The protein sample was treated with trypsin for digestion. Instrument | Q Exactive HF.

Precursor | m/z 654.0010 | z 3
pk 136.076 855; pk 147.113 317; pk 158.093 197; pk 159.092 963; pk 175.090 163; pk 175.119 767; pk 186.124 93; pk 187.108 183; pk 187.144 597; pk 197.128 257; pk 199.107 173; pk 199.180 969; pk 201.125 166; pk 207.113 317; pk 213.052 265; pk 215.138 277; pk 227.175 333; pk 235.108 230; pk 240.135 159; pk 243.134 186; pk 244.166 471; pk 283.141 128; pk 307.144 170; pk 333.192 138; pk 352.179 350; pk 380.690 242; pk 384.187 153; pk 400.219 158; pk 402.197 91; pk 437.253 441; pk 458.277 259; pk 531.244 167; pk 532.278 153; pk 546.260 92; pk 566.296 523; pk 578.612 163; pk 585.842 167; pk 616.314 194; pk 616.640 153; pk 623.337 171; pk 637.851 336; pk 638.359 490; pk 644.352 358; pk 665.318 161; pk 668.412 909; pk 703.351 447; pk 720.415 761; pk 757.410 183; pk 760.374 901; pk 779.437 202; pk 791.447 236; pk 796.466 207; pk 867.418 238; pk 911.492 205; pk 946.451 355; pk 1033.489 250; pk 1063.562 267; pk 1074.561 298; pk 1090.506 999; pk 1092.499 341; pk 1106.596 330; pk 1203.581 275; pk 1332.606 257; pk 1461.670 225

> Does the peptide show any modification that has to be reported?
Modifications to report: none.

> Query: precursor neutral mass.
The neutral mass is 1958.981 Da, from (m/z − 1.00728) × 3.

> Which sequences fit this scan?
LLGSKEEIGSWGHEYVR (0.99)

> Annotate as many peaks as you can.
136.08: imm Y, 158.09: y(1)-NH3+, 159.09: imm W, 175.12: y(1)+, 199.18: a(2)+, 215.14: int. EI-CO, 227.18: b(2)+, 243.13: int. EI, 352.18: y(5)++, 380.69: y(6)++, 402.20: int. GSKE, 437.25: y(3)+, 566.30: y(4)+, 578.61: y(15)+++, 703.35: y(5)+, 757.41: b(7)+, 760.37: y(6)+, 867.42: y(15)++, 946.45: y(7)+, 1033.49: y(8)+, 1090.51: y(9)+, 1203.58: y(10)+, 1461.67: y(12)+